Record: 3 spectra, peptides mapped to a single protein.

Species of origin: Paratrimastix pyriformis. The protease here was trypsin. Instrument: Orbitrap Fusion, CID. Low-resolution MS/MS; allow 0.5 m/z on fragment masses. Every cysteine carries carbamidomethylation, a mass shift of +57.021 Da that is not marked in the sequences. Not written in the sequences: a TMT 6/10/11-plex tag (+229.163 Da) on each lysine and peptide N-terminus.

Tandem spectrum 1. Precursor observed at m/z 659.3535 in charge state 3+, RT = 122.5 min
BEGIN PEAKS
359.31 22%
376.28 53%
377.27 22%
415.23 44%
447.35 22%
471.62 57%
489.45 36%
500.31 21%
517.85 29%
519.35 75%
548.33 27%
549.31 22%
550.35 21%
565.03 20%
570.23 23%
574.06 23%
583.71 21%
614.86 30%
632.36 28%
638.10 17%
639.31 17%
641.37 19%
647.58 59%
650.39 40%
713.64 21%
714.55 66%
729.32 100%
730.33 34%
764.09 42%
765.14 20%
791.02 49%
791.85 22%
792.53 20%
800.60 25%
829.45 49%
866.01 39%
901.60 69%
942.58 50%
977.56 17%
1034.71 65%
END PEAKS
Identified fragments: 359.31 y3; 489.45 y8++; 500.31 b7++; 517.85 y9++; 519.35 y4; 570.23 b3; 632.36 y5; 729.32 b11++; 800.60 b12-H2O++; 829.45 b5; 866.01 b13++; 901.60 b14++; 942.58 b6; 977.56 y8; 1034.71 y9
Leading candidate: QLVCVLGGCQLCLAR
Reliability: 0.99

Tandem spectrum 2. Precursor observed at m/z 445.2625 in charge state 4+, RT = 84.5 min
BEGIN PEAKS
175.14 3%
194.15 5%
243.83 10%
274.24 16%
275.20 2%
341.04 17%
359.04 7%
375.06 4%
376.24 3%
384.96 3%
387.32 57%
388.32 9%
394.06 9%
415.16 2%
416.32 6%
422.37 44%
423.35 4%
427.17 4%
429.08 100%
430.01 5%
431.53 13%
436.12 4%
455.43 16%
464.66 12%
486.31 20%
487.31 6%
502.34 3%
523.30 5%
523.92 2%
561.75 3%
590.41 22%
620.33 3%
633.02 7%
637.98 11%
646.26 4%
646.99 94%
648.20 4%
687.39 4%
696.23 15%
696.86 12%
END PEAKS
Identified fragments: 175.14 y1; 243.83 y4++; 274.24 y2; 387.32 y3; 388.32 y3 13C; 394.06 b8+++; 464.66 b10+++; 486.31 y4; 487.31 y4 13C; 523.30 y9++; 590.41 b8++; 620.33 b3; 637.98 b9-H2O++; 646.99 b9++; 696.23 b10++
Leading candidate: LYNIHHDGLVLVR
Reliability: 0.99

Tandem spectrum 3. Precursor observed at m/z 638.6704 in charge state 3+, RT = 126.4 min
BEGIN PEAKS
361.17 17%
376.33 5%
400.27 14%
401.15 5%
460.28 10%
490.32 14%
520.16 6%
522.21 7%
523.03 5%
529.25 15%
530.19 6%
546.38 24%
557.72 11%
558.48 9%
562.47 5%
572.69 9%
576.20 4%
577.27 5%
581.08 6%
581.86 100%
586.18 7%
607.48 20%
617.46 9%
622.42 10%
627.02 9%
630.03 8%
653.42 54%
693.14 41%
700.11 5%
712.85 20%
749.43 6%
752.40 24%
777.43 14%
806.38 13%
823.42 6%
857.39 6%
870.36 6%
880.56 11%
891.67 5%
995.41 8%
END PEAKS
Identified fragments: 361.17 y2; 460.28 b7++; 490.32 y3; 577.27 b3; 581.86 b10++; 622.42 b11-H2O++; 653.42 y4; 712.85 b12++; 749.43 b5; 752.40 y5; 777.43 b13++; 806.38 b6 or y6-NH3; 823.42 y6; 880.56 y7; 995.41 y8
Leading candidate: YLATAGLDGAVYEWR
Reliability: 0.99

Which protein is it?
Flagellar associated protein (PAPYR_4314, A0ABQ8UMR4).

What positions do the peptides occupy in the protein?
QLVCVLGGCQLCLAR (335-349), LYNIHHDGLVLVR (438-450), YLATAGLDGAVYEWR (510-524).

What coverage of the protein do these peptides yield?
Residue count: 43 covered of 657 total (7%).